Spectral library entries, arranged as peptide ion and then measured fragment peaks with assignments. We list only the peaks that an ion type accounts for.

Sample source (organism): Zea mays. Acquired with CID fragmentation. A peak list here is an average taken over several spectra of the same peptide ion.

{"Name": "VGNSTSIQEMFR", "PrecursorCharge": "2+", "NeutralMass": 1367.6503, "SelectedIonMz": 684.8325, "msms": {"259.10": [0.04, "int GNS"],"271.13": [0.10, "b3"],"322.18": [0.09, "y2"],"330.17": [0.06, "a4"],"340.16": [0.05, "b4-H2O"],"358.17": [0.12, "b4"],"441.20": [0.10, "b5-H2O"],"442.19": [0.05, "b5-NH3"],"453.22": [0.17, "y3"],"459.21": [0.07, "b5"],"528.23": [0.08, "b6-H2O"],"529.22": [0.05, "b6-NH3"],"546.24": [0.07, "b6"],"582.26": [0.35, "y4"],"597.78": [0.06, "y10-H2O 2+"],"598.27": [0.06, "y10-NH3 2+"],"606.78": [0.08, "y10 2+"],"626.28": [0.05, "y11-H2O 2+"],"626.78": [0.08, "y11-NH3 2+"],"635.29": [0.08, "y11 2+"],"641.32": [0.07, "b7-H2O"],"642.30": [0.06, "b7-NH3"],"659.32": [0.05, "b7"],"675.82": [0.18, "precursor-H2O 2+"],"676.31": [0.28, "precursor-NH3 2+"],"692.31": [0.05, "y5-H2O"],"693.30": [0.07, "y5-NH3"],"694.29": [0.04, "y5-NH3 isotope"],"710.32": [0.88, "y5"],"769.37": [0.03, "b8-H2O"],"770.36": [0.04, "b8-NH3"],"787.38": [0.06, "b8"],"823.40": [0.52, "y6"],"892.42": [0.04, "y7-H2O"],"910.43": [1.00, "y7"],"916.42": [0.05, "b9"],"993.47": [0.04, "y8-H2O"],"1011.48": [0.57, "y8"],"1098.51": [0.39, "y9"],"1212.55": [0.07, "y10"],"1252.54": [0.04, "y11-NH3"],"1269.57": [0.15, "y11"]}}
How sure: almost certain

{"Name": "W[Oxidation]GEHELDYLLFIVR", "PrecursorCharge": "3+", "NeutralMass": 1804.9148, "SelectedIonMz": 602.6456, "msms": {"387.26": [0.16, "y3"],"433.17": [0.26, "b7-H2O 2+"],"514.70": [0.21, "b8-H2O 2+"],"534.33": [1.00, "y4"],"571.24": [0.12, "b9-H2O 2+"],"596.97": [0.11, "precursor-NH3 3+"],"637.23": [0.23, "b5-H2O"],"647.41": [0.85, "y5"],"750.31": [0.05, "b6-H2O"],"760.49": [0.28, "y6"],"865.34": [0.33, "b7-H2O"],"866.33": [0.20, "b7-H2O isotope"],"883.34": [0.05, "b7"],"923.57": [0.12, "y7"],"924.56": [0.07, "y7 isotope"],"1028.39": [0.27, "b8-H2O"],"1038.58": [0.11, "y8"],"1046.41": [0.09, "b8"],"1141.47": [0.27, "b9-H2O"],"1151.67": [0.04, "y9"],"1159.50": [0.05, "b9"],"1254.57": [0.09, "b10-H2O"]}}
How sure: almost certain

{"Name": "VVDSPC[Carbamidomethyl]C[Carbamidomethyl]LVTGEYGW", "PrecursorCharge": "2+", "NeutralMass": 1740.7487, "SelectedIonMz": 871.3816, "msms": {"205.09": [0.11, "y1"],"262.11": [0.41, "y2"],"401.20": [0.13, "b4"],"407.15": [0.12, "int GEYG"],"425.18": [0.55, "y3"],"451.18": [0.16, "int TGEY"],"554.22": [0.10, "y4"],"611.24": [0.26, "y5"],"630.26": [0.23, "int PC[Carbamidomethyl]C[Carbamidomethyl]LV"],"658.28": [0.17, "b6"],"694.27": [0.14, "y6-H2O"],"712.28": [1.00, "y6"],"731.31": [0.14, "int PC[Carbamidomethyl]C[Carbamidomethyl]LVT"],"811.35": [0.46, "y7"],"818.31": [0.19, "b7"],"924.44": [0.12, "y8"],"931.39": [0.60, "b8"],"1012.45": [0.11, "b9-H2O"],"1030.45": [0.67, "b9"],"1131.50": [0.25, "b10"],"1317.57": [0.21, "b12"]}}
How sure: almost certain